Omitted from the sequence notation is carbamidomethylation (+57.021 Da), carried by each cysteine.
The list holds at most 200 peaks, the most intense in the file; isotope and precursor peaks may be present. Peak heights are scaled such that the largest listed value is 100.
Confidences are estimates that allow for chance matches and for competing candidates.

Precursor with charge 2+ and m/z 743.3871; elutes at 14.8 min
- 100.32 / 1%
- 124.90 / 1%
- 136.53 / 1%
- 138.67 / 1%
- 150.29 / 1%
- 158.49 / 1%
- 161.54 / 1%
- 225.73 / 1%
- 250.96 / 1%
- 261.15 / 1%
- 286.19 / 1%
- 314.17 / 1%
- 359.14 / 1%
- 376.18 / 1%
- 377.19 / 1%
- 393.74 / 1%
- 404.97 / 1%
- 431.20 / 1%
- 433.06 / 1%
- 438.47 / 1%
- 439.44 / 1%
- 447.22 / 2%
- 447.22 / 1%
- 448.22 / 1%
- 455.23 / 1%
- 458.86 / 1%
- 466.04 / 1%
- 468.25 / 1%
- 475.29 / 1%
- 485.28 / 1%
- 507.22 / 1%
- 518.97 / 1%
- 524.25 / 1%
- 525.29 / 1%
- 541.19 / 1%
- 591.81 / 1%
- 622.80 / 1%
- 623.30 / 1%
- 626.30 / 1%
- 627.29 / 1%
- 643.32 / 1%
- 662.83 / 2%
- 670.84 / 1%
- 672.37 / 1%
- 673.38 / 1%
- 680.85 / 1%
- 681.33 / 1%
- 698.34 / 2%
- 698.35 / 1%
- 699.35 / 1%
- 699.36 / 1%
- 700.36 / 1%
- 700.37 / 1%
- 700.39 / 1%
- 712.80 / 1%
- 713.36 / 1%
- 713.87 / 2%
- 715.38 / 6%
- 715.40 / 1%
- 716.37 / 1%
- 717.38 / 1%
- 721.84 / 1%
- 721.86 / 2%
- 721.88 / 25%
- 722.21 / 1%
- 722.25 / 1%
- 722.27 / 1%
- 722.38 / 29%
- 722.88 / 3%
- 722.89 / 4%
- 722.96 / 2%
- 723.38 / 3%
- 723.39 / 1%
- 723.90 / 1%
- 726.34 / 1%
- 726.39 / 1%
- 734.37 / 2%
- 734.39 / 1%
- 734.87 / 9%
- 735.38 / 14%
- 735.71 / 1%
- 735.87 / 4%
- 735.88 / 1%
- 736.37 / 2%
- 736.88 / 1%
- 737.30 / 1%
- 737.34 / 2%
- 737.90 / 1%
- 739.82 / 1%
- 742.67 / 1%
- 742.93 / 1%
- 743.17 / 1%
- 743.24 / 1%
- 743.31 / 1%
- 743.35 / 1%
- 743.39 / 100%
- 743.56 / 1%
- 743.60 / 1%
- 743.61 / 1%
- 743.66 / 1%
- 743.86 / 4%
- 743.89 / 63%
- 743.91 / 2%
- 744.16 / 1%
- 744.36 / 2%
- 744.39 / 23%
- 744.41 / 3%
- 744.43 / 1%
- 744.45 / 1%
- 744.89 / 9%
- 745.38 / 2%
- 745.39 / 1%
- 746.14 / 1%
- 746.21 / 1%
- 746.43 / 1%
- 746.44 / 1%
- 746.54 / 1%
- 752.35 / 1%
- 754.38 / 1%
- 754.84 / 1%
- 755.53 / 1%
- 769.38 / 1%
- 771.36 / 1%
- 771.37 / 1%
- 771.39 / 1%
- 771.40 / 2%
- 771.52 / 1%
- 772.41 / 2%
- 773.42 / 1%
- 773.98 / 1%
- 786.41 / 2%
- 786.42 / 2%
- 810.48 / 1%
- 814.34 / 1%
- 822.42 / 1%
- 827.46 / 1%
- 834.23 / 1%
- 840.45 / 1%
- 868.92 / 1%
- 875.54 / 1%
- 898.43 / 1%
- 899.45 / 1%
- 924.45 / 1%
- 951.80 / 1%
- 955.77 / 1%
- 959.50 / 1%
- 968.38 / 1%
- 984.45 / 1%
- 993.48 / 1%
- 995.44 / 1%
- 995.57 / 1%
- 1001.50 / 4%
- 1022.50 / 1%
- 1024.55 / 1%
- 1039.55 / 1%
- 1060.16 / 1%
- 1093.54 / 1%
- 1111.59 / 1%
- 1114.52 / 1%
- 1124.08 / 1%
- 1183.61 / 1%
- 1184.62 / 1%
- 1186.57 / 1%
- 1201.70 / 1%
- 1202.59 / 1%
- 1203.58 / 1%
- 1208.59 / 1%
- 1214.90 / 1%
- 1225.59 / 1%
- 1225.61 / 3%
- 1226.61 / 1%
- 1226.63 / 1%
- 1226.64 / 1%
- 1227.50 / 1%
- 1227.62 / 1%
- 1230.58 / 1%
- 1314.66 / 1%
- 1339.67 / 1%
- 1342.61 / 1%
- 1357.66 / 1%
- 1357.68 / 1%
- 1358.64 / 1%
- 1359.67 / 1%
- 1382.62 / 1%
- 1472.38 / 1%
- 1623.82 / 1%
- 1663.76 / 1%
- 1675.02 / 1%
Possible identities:
1. KLNESQAPK[Carbamyl]ADNK [fairly confident]
Modified residues: carbamylation on K9; Chemical formula: C61H104N20O23; Mass error: +0.9 ppm; Cleavages seen: 9 of 12; Species: Staphylococcus aureus; Precursor neutral mass: 1484.760 Da
Identified fragments: 743.39 (precursor²⁺), 735.38 (precursor-NH3²⁺ 13C), 734.87 (precursor-NH3²⁺), 715.38 (y6), 1001.50 (y9), 1225.61 (b11), 734.37 (precursor-H2O²⁺), 771.40 (b7), 786.41 (y7), 485.28 (b4), 769.38 (y7-NH3), 261.15 (y2), 700.37 (b6), 468.25 (b4-NH3), 622.80 (y11²⁺), 735.88 (precursor-NH3²⁺ 13C2), 698.35 (y6-NH3), 1339.67 (b12), 623.30 (y11²⁺ 13C), 447.22 (y4), 672.37 (a6), 716.37 (y6 13C), 754.38 (b7-NH3), 1357.68 (y12), 376.18 (y3), 1039.55 (b9), 448.22 (y4 13C), 1208.59 (b11-NH3), 1226.61 (b11 13C)

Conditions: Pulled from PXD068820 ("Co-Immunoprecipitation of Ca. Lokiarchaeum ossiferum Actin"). Derived from Candidatus Lokiarchaeum ossiferum. Recorded for this sample: material: formaldehyde-crosslinked cell lysate; treatment: anti-Lokiactin antibody pull-down; extract: immunoprecipitation, on-bead digest. The sample was digested using trypsin. The measurements were made on timsTOF HT.